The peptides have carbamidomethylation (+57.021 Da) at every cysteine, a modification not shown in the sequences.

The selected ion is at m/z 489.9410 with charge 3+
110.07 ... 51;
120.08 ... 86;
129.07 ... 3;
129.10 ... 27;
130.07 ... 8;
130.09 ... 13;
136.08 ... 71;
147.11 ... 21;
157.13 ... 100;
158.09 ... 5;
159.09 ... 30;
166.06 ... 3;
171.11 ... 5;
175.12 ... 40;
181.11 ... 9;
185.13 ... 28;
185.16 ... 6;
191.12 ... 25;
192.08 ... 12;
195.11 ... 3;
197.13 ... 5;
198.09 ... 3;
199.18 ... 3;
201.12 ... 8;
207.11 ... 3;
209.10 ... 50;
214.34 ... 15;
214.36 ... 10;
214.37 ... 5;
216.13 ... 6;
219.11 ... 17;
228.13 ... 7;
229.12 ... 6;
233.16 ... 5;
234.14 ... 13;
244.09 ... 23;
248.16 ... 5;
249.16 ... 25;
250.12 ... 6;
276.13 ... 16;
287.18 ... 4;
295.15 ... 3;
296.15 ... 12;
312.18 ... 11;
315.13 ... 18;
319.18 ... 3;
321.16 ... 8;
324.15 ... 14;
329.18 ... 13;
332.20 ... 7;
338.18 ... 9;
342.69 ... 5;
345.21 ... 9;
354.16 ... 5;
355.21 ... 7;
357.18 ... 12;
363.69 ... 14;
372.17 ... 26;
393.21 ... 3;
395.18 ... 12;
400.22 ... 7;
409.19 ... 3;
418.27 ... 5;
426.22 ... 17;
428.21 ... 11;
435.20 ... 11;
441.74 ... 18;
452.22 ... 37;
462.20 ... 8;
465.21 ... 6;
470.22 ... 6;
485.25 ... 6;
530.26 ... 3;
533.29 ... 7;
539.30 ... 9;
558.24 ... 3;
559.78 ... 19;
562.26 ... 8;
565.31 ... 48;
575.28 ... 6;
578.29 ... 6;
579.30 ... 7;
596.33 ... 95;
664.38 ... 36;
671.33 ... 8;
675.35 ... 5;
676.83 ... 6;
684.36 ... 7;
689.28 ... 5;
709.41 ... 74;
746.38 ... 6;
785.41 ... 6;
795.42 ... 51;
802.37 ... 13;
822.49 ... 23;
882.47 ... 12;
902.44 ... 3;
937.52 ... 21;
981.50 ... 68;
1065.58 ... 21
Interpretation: AIFAGADIIGINHR (0.99)
PTMs: none; Formula: C66H106N20O18; Mass error: +1.2 ppm; Bond coverage: 11 of 13; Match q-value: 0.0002; Measured neutral mass: 1466.801 Da; Residues the ladder does not order: A1-I2, G5-A6
Labelled peaks: 110.07 [immonium H], 120.08 [immonium F], 157.13 [a2], 158.09 [y1-NH3], 175.12 [y1], 185.13 [b2], 244.09 [int(GAD)], 276.13 [int(FAG)], 295.15 [y2-NH3], 312.18 [y2], 315.13 [int(AGAD)], 332.20 [b3], 355.21 [y6(2+)], 357.18 [int(GADI)], 409.19 [y3-NH3], 426.22 [y3], 533.29 [y10(2+)], 539.30 [y4], 579.30 [y5-NH3], 596.33 [y5], 709.41 [y6], 822.49 [y7], 937.52 [y8], 1065.58 [y10]

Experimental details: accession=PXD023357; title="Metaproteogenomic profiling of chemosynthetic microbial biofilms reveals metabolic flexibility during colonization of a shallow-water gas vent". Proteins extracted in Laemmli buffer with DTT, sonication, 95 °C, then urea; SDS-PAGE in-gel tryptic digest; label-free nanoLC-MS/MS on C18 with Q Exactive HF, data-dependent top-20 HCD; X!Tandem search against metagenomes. Experimental condition: organism: microbial mat metagenome (Epsilon- and Gammaproteobacteria); material: filamentous microbial biofilm; setting: shallow-water marine gas vent, about 3 m depth; extract: total protein, Laemmli buffer and urea, in-gel trypsin digest; method: label-free nanoLC-MS/MS, C18, Q Exactive HF, data-dependent acquisition. Enzyme used for proteolysis: trypsin.